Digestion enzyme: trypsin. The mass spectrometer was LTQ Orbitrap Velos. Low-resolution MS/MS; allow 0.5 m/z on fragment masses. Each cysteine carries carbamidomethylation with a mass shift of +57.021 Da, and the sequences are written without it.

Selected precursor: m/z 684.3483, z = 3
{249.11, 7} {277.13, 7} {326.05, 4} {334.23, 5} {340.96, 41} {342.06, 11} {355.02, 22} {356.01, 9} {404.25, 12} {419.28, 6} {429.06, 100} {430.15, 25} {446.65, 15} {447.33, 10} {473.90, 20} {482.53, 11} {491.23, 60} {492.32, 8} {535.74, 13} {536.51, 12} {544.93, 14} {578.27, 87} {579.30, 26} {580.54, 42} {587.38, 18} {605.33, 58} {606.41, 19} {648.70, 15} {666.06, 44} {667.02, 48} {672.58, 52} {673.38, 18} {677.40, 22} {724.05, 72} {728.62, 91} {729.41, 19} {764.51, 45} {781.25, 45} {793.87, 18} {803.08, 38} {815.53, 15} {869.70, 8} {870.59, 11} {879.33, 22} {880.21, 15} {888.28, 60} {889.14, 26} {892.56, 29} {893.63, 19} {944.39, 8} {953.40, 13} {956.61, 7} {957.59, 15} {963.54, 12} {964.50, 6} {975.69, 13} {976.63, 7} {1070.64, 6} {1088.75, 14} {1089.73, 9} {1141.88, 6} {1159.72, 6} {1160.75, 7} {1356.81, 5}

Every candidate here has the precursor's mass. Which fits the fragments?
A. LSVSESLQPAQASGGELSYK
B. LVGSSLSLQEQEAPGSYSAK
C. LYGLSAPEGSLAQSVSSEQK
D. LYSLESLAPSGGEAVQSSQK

C; LYGLSAPEGSLAQSVSSEQK. Number of matched b and y ions: 0 for A, 1 for B, 19 for C and 4 for D.

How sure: near certain, 99%
What each peak is:
mz,ion
728.62,b15-H2O++
578.27,y5
724.05,y14++
491.23,y4
888.28,y18++ or b9
605.33,b6
781.25,b16++
764.51,y7
580.54,b12++
803.08,y16++
892.56,y8
579.30,y5 isotope
677.40,y6
893.63,y8 isotope
606.41,b6 isotope
793.87,y16-H2O++
587.38,b6-H2O
815.53,b17-H2O++
446.65,y8++
1088.75,b11
544.93,b11++
975.69,b10
535.74,b11-H2O++
953.40,b19++
963.54,y9
404.25,y3
482.53,y9++
447.33,b4
1089.73,b11 isotope
492.32,y4 isotope
976.63,b10 isotope
277.13,b2
249.11,a2
964.50,y9 isotope
1159.72,b12
419.28,a4
1070.64,b11-H2O
1356.81,b14-H2O
334.23,b3